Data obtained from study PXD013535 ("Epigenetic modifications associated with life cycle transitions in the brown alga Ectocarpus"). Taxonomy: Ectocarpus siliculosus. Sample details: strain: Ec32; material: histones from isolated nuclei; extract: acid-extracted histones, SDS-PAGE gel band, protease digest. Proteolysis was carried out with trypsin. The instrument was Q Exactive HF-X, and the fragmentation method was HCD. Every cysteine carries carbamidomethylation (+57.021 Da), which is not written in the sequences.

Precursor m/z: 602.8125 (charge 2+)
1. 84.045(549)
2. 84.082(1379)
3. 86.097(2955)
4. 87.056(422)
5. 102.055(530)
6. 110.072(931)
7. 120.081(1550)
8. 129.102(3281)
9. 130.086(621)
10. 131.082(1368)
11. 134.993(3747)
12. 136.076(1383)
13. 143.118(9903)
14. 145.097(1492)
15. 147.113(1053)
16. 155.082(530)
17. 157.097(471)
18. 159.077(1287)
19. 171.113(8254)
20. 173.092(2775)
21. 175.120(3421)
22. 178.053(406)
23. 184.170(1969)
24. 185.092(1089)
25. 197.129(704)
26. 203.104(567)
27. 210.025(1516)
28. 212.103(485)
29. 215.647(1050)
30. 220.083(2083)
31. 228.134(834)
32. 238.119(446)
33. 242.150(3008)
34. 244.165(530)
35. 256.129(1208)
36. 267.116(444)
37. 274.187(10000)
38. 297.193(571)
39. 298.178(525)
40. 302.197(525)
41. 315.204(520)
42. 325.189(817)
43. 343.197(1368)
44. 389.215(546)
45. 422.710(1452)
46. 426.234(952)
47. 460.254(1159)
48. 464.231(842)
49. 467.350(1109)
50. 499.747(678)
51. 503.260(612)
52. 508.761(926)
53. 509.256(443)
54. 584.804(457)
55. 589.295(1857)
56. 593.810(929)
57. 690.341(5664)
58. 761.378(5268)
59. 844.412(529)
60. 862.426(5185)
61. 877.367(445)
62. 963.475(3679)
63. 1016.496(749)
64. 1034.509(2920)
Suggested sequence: GIATTATEADVR, 0.99
PTMs: none; Mass error: +0.8 ppm; Bonds covered: 10 of 11; Taxon: Ectocarpus siliculosus; Neutral mass: 1203.610 Da; Order not shown by the fragments: G1-I2
Fragment annotation:
Imm-E-H2O: 84.045
Imm-L/I: 86.097
Imm-E: 102.055
a2: 143.118
int AT-CO: 145.097
int AT-H2O: 155.082
b2: 171.113
int AT: 173.092
y1: 175.120
int TT-H2O: 185.092
int TT: 203.104
b3: 242.150
y2: 274.187
a4: 315.204
b4-H2O: 325.189
b4: 343.197
y3: 389.215
y8-H2O²⁺: 422.710
b5-H2O: 426.234
y4: 460.254
y10-H2O²⁺: 508.761
y5: 589.295
parent-H2O²⁺: 593.810
y6: 690.341
y7: 761.378
y8-H2O: 844.412
y8: 862.426
y9: 963.475
y10-H2O: 1016.496
y10: 1034.509